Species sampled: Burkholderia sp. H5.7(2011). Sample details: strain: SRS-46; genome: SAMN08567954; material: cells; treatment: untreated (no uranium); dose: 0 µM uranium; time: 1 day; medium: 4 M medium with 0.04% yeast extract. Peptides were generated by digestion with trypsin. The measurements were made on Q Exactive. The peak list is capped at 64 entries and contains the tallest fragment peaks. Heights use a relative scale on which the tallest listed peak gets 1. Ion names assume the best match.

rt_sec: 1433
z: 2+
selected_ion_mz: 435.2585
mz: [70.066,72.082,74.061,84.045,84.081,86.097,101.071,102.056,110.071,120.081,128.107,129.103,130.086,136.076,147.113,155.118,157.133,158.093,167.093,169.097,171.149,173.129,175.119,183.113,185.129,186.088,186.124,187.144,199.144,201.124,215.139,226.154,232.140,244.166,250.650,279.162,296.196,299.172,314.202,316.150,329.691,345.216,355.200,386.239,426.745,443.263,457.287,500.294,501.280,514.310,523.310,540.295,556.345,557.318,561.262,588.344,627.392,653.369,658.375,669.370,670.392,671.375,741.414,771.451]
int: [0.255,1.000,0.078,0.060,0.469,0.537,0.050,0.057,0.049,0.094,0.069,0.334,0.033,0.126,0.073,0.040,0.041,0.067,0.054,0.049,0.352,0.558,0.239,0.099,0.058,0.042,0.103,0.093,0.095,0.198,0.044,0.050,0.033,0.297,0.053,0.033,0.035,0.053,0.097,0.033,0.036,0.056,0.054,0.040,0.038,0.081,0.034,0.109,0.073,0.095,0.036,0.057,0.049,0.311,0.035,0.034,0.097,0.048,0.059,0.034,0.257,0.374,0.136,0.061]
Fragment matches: 147.113 [y1] | 244.166 [y2] | 671.375 [y6] | 199.144 [b2] | 129.103 [y1-H2O] | 130.086 [y1-NH3] | 226.154 [y2-H2O] | 355.200 [y3-H2O] | 540.295 [y5-NH3] | 653.369 [y6-H2O] | 171.149 [a2] | 426.745 [precursor-NH3^2+] | 299.172 [int. NAL] | 70.066 [imm. P] | 72.082 [imm. V] | 84.045 [imm. E-H2O] | 84.081 [imm. K-NH3] | 86.097 [imm. L/I] | 102.056 [imm. E]
Proposed peptide: VVNALEPK
Probability correct: 0.85
Next best: other 0.15
Mods: none
Molecular formula: C39H68N10O12
Monoisotopic mass: 868.5018 Da
Precursor error: +0.7 ppm
Share of listed intensity explained: 51%
Backbone bonds with an ion: 3 of 7
Measured neutral mass: 868.502 Da
Likely interfering peptide: TVDIGPAAK (2+), giving 201.124 [b2] | 316.150 [b3] | 386.239 [y4] | 443.263 [y5] | 556.345 [y6]